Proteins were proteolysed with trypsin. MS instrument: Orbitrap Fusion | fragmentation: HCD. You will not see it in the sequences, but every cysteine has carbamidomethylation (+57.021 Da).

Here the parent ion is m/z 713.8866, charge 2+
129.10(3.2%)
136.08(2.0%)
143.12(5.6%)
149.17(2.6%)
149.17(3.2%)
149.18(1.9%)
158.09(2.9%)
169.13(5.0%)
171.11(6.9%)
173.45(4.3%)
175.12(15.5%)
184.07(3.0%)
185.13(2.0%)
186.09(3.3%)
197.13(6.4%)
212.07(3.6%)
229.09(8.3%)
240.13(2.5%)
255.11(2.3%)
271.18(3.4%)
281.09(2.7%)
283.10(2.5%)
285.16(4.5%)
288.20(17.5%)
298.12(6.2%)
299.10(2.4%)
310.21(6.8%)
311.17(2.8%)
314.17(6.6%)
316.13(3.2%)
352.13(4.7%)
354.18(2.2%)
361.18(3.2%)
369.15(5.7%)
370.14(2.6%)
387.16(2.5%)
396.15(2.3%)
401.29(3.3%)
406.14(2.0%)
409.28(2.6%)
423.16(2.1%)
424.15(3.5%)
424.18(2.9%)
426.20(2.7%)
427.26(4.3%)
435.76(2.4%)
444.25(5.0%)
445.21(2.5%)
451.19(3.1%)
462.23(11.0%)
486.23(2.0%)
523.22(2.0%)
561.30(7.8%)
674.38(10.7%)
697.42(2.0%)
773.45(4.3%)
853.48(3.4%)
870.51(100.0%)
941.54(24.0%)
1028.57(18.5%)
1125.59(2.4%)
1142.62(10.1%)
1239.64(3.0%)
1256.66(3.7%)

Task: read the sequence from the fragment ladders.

With m/z 713.8866 and charge 2+, the precursor has a neutral mass of 1425.759 Da.

y series, read from the C-terminus, beginning at water plus a proton (19.018):
y1 175.12: +156.10 = R
y(n) 361.18: +186.06 = a gap that could be W, or A + D, or E + G
y(n) 462.23: +101.05 = T
y(n) 561.30: +99.07 = V
y(n) 674.38: +113.08 = L/I
y(n) 773.45: +99.07 = V
y(n) 870.51: +97.06 = P
y(n) 941.54: +71.03 = A
y(n) 1028.57: +87.03 = S
y(n) 1142.62: +114.05 = N
y(n) 1256.66: +114.04 = N
Remaining mass between the last y ion and MH+: 170.11 = a gap that could be A + V, or G + L/I

The b ladder begins at 1.007 (a proton) and is read from the N-terminus:
b2 171.11: +170.10 = a gap that could be A + V, or G + L/I
b3 285.16: +114.05 = N
b5 486.23: +201.07 = a gap that could be N + S

These steps get as far as (170.10 Da)NNSAPVLVT(186.06 Da)R, leaving the gaps open. Mass does not tell L from I, so L stands for either.

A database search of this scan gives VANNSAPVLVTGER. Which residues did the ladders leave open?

170.10: VA, 170.106 by calculation
186.06: GE, 186.064 by calculation
The peptide's calculated mass is 1425.758 Da.

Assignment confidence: 99%
Marked peaks: y8 (870.51), y9 (941.54), y10 (1028.57), y1 (175.12), y4 (462.23), y6 (674.38), y11 (1142.62), int NN (229.09), y5 (561.30), b2 (171.11), int PVL (310.21), int PV (197.13), int NNS-18 (298.12), a2 (143.12), int PV-28 (169.13), b3 (285.16), y7 (773.45), y12 (1256.66), y8-17 (853.48), int AN (186.09), y3 (361.18), int NNS (316.13), y12-17 (1239.64), y1-17 (158.09), int PVLV (409.28), int ANNS (387.16), y4-17 (445.21), y11-17 (1125.59), y8^2 (435.76), b5 (486.23)